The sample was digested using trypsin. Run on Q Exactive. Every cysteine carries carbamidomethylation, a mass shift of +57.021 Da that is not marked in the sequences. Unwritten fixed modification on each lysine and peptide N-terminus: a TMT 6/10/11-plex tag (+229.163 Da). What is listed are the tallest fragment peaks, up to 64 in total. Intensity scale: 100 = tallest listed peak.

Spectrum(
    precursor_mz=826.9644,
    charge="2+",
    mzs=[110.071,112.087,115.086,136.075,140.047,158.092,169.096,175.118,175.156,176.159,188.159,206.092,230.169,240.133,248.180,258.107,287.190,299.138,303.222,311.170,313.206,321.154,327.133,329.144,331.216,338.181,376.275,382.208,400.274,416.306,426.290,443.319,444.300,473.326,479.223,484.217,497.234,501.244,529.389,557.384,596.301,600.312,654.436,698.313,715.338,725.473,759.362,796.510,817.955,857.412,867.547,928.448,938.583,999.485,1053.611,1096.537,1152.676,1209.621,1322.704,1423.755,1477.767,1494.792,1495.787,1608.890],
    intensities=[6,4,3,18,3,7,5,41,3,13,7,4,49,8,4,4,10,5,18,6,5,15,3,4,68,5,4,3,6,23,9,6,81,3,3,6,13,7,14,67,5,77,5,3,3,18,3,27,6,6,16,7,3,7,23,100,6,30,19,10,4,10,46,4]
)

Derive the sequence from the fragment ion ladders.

The precursor is at m/z 826.9644, its charge is 2+, and its neutral mass is 1651.914 Da.

y series, read from the C-terminus, beginning at water plus a proton (19.018):
y1 175.118: +156.100 = R
y2 338.181: +163.063 = Y
y3 501.244: +163.063 = Y
y4 600.312: +99.068 = V
y5 715.338: +115.026 = D
y7 857.412: +142.074 = tentatively A + A
y8 928.448: +71.036 = A
y9 999.485: +71.037 = A
y10 1096.537: +97.052 = P
y11 1209.621: +113.084 = L/I
y12 1322.704: +113.083 = L/I
From the last y ion up to MH+: 330.22 = T with the terminal +229.16

b ladder, read from the N-terminal end, beginning with a proton (1.007):
b1 331.216: +330.209 = T with the terminal +229.16
b2 444.300: +113.084 = L/I
b3 557.384: +113.084 = L/I
b4 654.436: +97.052 = P
b5 725.473: +71.037 = A
b6 796.510: +71.037 = A
b7 867.547: +71.037 = A
b8 938.583: +71.036 = A
b9 1053.611: +115.028 = D
b10 1152.676: +99.065 = V
What remains between the final b ion and the whole peptide (MH+, less water)? 482.23 = an unassigned stretch

TILPAAAADVYYR is the matched peptide, and its calculated mass is 1651.914 Da. Caveat: nothing in these steps tells L from I.

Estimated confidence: very strong
Peak assignments: 1096.537 -> y10; 444.300 -> b2; 600.312 -> y4; 331.216 -> b1; 557.384 -> b3; 230.169 -> intact tag; 175.118 -> y1; 1209.621 -> y11; 796.510 -> b6; 1053.611 -> b9; 416.306 -> a2; 1322.704 -> y12; 725.473 -> b5; 136.075 -> imm Y; 303.222 -> a1; 867.547 -> b7; 321.154 -> y2-17; 529.389 -> a3; 497.234 -> PAAAAD internal; 426.290 -> b2-18; 240.133 -> PAA internal; 928.448 -> y8; 501.244 -> y3; 999.485 -> y9; 158.092 -> y1-17; 484.217 -> y3-17; 817.955 -> precursor-18^2; 311.170 -> PAAA internal; 1152.676 -> b10; 857.412 -> y7; 654.436 -> b4; 338.181 -> y2; 169.096 -> PA internal; 299.138 -> YY-28 internal; 258.107 -> AAD internal; 329.144 -> AAAD internal; 112.087 -> imm R-17; 715.338 -> y5; 382.208 -> PAAAA internal; 938.583 -> b8; 327.133 -> YY internal; 698.313 -> y5-17